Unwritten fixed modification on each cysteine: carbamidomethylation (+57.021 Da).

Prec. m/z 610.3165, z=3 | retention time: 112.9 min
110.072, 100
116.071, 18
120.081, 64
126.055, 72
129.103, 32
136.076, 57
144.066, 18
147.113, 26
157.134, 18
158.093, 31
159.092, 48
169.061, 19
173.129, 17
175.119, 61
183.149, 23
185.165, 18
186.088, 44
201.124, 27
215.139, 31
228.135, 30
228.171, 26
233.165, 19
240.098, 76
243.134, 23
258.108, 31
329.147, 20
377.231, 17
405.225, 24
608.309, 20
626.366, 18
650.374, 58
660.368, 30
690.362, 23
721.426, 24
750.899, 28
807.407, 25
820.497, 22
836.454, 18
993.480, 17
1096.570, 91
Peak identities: 175.12 (y1 +R), 650.37 (y5), 836.45 (y6 +W), 1096.57 (y8 +PY), 750.90 (y12^2), 144.07 (b1 +(+42.01)-T), 258.11 (b2 +N), 329.15 (b3 +A), 993.48 (b9), 158.09 (y1-NH3), 240.10 (b2-H2O), 116.07 (a1), 186.09 (NA internal), 405.23 (GPLH internal), 110.07 (immonium H), 136.08 (immonium Y), 159.09 (immonium W)
Top candidate: (+42.01)-TNAGPLHPYWPQHLR
Confidence in the match: 99%
PTMs: acetylation on the N-terminus
Elemental formula: C85H121N25O21
Mass error: +5.9 ppm
Explained intensity: 54%
Order taken from the database: G4-H7, P8-Y9, P11-L14

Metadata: The biological material was derived from Homo sapiens. Sample conditions: method: Q Exactive, LC-MS/MS. The spectra were recorded with HCD fragmentation.